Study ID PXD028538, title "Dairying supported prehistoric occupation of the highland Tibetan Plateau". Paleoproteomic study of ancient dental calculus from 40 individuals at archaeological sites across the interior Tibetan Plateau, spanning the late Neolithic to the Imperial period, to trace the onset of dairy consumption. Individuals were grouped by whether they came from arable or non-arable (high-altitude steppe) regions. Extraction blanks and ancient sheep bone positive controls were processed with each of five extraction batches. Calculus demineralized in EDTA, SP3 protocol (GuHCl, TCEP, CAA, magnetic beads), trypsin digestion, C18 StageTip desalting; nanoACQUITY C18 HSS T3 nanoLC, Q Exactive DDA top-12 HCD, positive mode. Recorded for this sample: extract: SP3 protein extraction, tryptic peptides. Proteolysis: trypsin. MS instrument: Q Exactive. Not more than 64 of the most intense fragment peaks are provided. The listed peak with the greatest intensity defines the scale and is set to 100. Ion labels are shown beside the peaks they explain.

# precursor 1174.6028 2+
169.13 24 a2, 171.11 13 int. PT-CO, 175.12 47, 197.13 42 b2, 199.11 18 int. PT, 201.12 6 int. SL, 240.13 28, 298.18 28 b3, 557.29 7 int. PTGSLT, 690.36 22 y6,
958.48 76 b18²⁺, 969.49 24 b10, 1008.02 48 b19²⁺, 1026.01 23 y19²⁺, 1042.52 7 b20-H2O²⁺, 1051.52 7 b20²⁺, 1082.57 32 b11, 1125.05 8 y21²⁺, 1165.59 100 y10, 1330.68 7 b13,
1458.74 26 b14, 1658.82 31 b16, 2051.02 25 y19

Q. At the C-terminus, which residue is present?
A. Glutamate, E.

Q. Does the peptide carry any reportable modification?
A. No, none.

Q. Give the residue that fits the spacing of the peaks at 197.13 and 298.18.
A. They sit 101.05 apart, and that matches threonine (T) (residue mass 101.05).

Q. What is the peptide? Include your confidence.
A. VPTPTGSLTDLTFQAEKEVSVE - firm, 99%

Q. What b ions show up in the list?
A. b2, b3, b10, b11, b13, b14, b16, b18, b19 and b20.

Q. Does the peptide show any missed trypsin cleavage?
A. Yes: after K17 (1 in all).